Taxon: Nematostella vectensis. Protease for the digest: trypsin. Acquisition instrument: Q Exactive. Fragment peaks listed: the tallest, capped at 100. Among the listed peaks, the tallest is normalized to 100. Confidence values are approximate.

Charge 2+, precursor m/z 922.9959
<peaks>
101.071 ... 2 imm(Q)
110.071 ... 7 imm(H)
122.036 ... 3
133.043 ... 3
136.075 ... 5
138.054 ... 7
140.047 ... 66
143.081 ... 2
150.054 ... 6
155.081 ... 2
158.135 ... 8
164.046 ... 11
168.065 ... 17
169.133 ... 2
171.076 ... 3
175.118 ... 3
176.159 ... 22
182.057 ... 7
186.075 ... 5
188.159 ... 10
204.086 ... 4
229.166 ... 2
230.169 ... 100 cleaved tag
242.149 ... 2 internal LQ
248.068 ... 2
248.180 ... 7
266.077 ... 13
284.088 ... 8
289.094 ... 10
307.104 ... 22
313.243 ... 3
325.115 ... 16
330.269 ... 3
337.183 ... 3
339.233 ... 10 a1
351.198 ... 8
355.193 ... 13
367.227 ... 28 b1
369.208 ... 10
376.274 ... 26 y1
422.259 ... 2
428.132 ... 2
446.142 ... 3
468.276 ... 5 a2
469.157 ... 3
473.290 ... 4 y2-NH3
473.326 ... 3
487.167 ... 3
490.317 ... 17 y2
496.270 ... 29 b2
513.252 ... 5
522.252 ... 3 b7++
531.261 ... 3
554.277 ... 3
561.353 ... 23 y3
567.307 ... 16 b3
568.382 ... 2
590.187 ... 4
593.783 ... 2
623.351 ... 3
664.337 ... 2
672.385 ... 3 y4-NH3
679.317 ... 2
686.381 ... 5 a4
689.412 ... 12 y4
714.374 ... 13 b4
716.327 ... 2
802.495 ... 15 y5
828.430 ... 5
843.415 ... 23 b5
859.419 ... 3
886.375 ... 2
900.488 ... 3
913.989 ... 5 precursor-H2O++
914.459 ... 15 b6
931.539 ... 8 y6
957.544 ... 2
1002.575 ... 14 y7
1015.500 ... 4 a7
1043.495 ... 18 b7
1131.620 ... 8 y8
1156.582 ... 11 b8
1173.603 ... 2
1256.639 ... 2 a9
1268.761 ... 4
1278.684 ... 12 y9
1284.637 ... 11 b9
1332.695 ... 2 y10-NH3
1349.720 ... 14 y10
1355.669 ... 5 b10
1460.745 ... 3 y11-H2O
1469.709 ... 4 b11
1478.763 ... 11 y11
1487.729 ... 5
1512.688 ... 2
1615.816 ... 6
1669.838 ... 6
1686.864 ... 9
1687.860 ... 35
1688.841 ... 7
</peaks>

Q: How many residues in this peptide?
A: The peptide is 12 residues long.

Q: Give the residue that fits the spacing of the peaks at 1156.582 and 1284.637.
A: The residue matching the gap of 128.055 is glutamine (Q), residue mass 128.059.

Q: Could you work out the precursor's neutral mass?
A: From (m/z − 1.00728) × 2 we get 1843.977 Da.

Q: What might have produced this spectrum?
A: (+229.16)-HEAFEAELQANK(+229.16) (prob. 99%)

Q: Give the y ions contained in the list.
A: y1, y2, y3, y4, y5, y6, y7, y8, y9, y10 and y11.

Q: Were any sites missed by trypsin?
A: None present.